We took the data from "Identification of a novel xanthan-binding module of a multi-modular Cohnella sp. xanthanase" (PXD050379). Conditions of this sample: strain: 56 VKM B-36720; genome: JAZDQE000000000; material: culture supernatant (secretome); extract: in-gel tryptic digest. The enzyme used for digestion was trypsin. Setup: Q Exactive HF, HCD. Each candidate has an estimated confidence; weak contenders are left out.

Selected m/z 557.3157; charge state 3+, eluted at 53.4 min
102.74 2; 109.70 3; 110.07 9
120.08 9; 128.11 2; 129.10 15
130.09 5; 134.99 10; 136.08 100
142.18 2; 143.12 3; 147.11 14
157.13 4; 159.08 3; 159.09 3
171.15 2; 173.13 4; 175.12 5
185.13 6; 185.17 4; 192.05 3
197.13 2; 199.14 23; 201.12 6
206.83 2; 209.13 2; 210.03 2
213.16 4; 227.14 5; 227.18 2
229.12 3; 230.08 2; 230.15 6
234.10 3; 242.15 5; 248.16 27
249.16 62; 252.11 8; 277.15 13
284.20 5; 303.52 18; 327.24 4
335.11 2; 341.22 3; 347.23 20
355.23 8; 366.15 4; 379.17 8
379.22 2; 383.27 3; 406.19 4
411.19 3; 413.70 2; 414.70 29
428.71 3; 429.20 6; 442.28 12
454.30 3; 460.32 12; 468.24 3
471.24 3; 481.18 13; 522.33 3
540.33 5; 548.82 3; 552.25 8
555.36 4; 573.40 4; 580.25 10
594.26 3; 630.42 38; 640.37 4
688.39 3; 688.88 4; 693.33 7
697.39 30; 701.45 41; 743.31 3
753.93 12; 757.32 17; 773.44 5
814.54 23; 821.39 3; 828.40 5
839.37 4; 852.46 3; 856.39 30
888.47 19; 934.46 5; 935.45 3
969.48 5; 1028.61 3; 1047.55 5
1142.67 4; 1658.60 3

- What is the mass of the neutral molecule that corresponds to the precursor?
  With 1.00728 as the proton mass, (m/z − 1.00728) × 3 = 1668.925 Da.

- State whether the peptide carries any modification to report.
  No modification to report.

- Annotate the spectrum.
  110.07 H immonium; 129.10 y1-H2O; 130.09 y1-NH3; 136.08 Y immonium; 147.11 y1; 157.13 internal LA-CO; 173.13 internal VT-CO; 185.13 internal LA; 185.17 internal VL-CO; 201.12 internal VT; 213.16 internal VL; 227.18 internal LI; 230.15 y2-H2O; 242.15 internal LAG; 248.16 y2; 249.16 a2; 252.11 internal HN; 277.15 b2; 284.20 internal VLA; 341.22 internal VLAG; 347.23 y3; 355.23 internal LAGL; 366.15 internal GGHN; 379.17 b7²⁺; 383.27 internal GLIV; 428.71 b8²⁺; 460.32 y4; 573.40 y5; 630.42 y6; 640.37 y12²⁺; 688.39 y14-H2O²⁺; 688.88 y14-NH3²⁺; 697.39 y14²⁺; 701.45 y7; 753.93 y15²⁺; 757.32 b7; 814.54 y8; 828.40 a8; 839.37 b8-NH3; 856.39 b8; 969.48 b9; 1142.67 y11

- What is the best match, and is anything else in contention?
  YLGGHNDVLAGLIVTK, probability 99%

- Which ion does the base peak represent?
  mz=136.08; ion=Y immonium; description=the immonium ion of tyrosine

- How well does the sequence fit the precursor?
  Expected m/z 557.3139; deviation +3.2 ppm.

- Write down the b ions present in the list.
  b2, b7, b8 and b9.

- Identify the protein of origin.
  Cystathionine gamma-synthase (DFP98_118114, A0A3D9IXD5, Cohnella phaseoli), residues 196 to 211; it is shared, with other genes numbering 1.